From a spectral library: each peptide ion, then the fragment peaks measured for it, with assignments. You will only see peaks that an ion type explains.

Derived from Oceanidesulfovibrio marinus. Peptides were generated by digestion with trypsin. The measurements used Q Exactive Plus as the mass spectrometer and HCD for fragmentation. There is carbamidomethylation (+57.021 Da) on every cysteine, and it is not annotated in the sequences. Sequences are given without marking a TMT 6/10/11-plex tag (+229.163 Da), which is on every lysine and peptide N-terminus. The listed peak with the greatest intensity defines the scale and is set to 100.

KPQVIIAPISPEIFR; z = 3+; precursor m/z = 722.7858
BEGIN PEAKS
1) 120.081 15 imm. F
2) 175.119 19 y1+
3) 183.149 12 internal-PI-CO
4) 211.144 5 internal-PI
5) 226.118 5 internal-PQ
6) 230.170 24 whole tag
7) 294.217 14 b1++
8) 298.175 6 internal-PIS
9) 325.187 6 internal-PQV
10) 406.773 22 b3++
11) 435.271 7 y3+
12) 456.307 70 b4++
13) 479.771 11 y8++
14) 512.849 100 b5++
15) 569.391 81 b6++
16) 587.428 19 b1+
17) 604.910 71 b7++
18) 661.366 10 y5+
19) 709.978 5 b9++
20) 748.398 16 y6+
21) 753.495 6 b10++
22) 861.480 7 y7+
23) 911.608 4 b4+
24) 958.535 61 y8+
25) 1024.690 6 b5+
26) 1029.572 29 y9+
27) 1137.776 5 b6+
28) 1142.656 22 y10+
29) 1208.811 8 b7+
30) 1255.739 8 y11+
31) 1579.923 5 y14+
END PEAKS
Reliability: near certain